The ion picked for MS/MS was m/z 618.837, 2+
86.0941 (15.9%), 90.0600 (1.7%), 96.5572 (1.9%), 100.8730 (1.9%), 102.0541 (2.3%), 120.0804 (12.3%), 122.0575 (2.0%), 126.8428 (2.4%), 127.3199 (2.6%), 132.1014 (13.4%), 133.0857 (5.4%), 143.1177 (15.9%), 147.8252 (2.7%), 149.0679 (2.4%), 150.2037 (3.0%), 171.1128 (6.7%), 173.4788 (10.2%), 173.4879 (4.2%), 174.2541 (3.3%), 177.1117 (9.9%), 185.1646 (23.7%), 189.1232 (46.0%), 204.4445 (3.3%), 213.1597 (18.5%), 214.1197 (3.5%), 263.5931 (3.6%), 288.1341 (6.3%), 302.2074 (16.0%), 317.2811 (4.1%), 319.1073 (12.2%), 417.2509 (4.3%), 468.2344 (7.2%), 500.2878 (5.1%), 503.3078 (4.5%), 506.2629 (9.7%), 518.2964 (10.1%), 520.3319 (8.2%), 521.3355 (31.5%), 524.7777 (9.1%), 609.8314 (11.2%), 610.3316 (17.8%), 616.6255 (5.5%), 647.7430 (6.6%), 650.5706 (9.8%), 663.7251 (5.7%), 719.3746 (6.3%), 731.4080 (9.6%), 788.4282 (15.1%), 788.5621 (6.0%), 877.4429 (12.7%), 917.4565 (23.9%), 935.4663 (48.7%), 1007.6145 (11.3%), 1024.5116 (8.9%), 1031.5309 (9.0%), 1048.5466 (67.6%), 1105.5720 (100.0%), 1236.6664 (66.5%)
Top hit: VLFGTVNGM[Oxidation]IGL, confident
Mods: oxidation on M9
Chemical formula: C56H93N13O16S
Bonds covered: 9 of 11
Observed mass: 1235.659 Da
Order taken from the database: V1-L2, V6-N7
Ion assignments: 1105.5720 b11 | 1048.5466 b10 | 1236.6664 prec | 935.4663 b9 | 189.1232 y2 | 917.4565 b9-H2O | 185.1646 a2 | 213.1597 b2 | 302.2074 y3 | 86.0941 immonium L/I | 788.4282 b8 | 132.1014 y1 | 877.4429 y9 | 120.0804 immonium F | 319.1073 int NGM[Oxidation] | 609.8314 prec-H2O++ | 518.2964 b5 | 506.2629 y5 | 731.4080 b7 | 1031.5309 b10-NH3 | 1024.5116 y10 | 171.1128 y2-H2O | 719.3746 y7 | 500.2878 b5-H2O | 417.2509 b4 | 214.1197 int VN

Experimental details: In terms of species, the sample is from Homo sapiens. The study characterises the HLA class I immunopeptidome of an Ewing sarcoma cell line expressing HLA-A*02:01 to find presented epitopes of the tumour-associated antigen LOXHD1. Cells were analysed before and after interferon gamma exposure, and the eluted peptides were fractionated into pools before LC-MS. Protease digestion: not performed. Tandem mass spectra were obtained on Orbitrap Fusion.